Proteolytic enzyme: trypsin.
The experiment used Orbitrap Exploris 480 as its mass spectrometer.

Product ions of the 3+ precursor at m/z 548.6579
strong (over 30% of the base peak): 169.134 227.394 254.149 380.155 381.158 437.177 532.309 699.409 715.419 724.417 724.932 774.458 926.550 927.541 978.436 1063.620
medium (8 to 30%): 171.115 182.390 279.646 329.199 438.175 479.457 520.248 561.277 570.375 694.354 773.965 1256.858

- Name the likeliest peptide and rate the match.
  PVGTLIHNIELKPGR
Estimated probability: 0.99
Competing matches: none in contention

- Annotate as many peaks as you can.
  329.199 (y3 +PGR) | 570.375 (y5 +LK) | 699.409 (y6 +E) | 926.550 (y8 +NI) | 1063.620 (y9 +H) | 532.309 (y9++) | 724.417 (y13++) | 773.965 (y14++ +V) | 254.149 (b3 +PVG) | 715.419 (y13-H2O++) | 927.541 (b9-H2O) | 169.134 (a2)

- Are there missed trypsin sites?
  None.

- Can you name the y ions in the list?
  y3, y5, y6, y8, y9, y13 and y14.

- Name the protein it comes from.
  Large ribosomal subunit protein uL2 (rplB, Q04MN3), residues 136 to 150.

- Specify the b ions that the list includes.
  b3.